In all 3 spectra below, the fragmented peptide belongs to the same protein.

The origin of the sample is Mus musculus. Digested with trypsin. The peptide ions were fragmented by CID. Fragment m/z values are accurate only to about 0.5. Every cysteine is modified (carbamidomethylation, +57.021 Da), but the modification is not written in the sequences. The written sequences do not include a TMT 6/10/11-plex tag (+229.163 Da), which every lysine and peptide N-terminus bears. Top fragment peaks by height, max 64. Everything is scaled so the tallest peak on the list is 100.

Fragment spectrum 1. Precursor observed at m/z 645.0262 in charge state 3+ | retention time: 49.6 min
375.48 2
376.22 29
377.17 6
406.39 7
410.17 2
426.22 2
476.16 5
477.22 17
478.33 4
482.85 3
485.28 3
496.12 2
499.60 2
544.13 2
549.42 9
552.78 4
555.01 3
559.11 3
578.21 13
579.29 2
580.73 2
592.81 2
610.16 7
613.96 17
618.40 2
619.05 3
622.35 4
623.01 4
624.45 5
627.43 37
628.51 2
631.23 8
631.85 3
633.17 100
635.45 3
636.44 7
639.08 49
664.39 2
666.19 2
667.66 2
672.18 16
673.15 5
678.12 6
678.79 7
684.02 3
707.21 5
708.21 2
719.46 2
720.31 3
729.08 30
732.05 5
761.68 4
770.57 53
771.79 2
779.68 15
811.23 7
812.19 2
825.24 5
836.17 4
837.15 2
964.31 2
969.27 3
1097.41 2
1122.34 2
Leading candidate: SGGQLPSLQEETTK [0.99]
Labelled peaks: 376.22 [y1]; 477.22 [y2]; 578.21 [y3]; 707.21 [y4]; 964.31 [y6]; 631.23 [y9^2]; 559.11 [b4]; 672.18 [b5]; 969.27 [b8]; 1097.41 [b9]; 549.42 [b9^2]; 613.96 [b10^2]; 729.08 [b12^2]; 779.68 [b13^2]; 770.57 [b13-H2O^2]; 639.08 [prec-H2O^3]; 377.17 [y1 isotope]; 478.33 [y2 isotope]; 579.29 [y3 isotope]; 673.15 [b5 isotope]; 708.21 [y4 isotope]

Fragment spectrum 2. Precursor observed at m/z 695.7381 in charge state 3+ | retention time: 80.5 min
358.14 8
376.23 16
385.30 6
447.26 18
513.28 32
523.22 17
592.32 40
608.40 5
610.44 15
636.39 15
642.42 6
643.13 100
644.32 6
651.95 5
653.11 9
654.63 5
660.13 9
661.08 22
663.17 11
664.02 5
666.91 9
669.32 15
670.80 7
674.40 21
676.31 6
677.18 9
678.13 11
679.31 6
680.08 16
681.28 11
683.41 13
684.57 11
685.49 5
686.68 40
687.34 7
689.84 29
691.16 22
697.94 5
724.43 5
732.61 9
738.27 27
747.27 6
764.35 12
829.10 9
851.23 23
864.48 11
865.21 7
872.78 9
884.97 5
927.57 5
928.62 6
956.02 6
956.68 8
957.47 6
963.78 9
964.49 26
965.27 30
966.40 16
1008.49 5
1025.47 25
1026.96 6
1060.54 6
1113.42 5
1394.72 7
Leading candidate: QAYVPNSAPWKPIR [0.99]
Labelled peaks: 385.30 [y3]; 928.62 [y5]; 1025.47 [y6]; 513.28 [y6^2]; 1394.72 [y10]; 697.94 [y10^2]; 747.27 [y11^2]; 829.10 [y12^2]; 864.48 [y13^2]; 358.14 [b1]; 691.16 [b4]; 1060.54 [b8]; 851.23 [b11^2]; 956.02 [b13^2]; 724.43 [y4-H2O]; 1008.49 [y6-NH3]; 738.27 [y11-H2O^2]; 592.32 [y8^2 or b3]; 663.17 [b10-H2O^2 or a4]; 689.84 [prec-H2O^3]

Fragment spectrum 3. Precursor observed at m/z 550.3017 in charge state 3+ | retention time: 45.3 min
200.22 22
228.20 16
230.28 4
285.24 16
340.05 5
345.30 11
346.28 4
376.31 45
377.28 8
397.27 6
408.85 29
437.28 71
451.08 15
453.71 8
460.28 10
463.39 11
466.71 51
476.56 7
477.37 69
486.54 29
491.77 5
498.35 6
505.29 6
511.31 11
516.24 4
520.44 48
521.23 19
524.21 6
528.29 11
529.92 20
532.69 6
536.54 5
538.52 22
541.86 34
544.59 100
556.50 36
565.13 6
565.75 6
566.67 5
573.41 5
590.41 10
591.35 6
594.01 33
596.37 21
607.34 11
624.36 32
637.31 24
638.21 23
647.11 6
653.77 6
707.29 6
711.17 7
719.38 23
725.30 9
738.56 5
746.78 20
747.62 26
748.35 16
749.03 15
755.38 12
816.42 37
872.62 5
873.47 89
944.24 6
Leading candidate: QDQEGLASAGSK [0.99]
Labelled peaks: 376.31 [y1]; 463.39 [y2]; 520.44 [y3]; 460.28 [y8^2]; 451.08 [b6^2]; 486.54 [b7^2]; 529.92 [b8^2]; 594.01 [b10^2]; 477.37 [b7-H2O^2]; 556.50 [b9-H2O^2]; 637.31 [b11^2 or y11-H2O^2]; 544.59 [prec-H2O^3]; 377.28 [y1 isotope]

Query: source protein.
Family with sequence similarity 171, member A1 (Fam171a1, A2ATK9).

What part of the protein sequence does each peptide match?
QAYVPNSAPWKPIR (93-106), QDQEGLASAGSK (501-512), SGGQLPSLQEETTK (824-837).

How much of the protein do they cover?
They cover 4% of the protein, 40 of its 892 residues.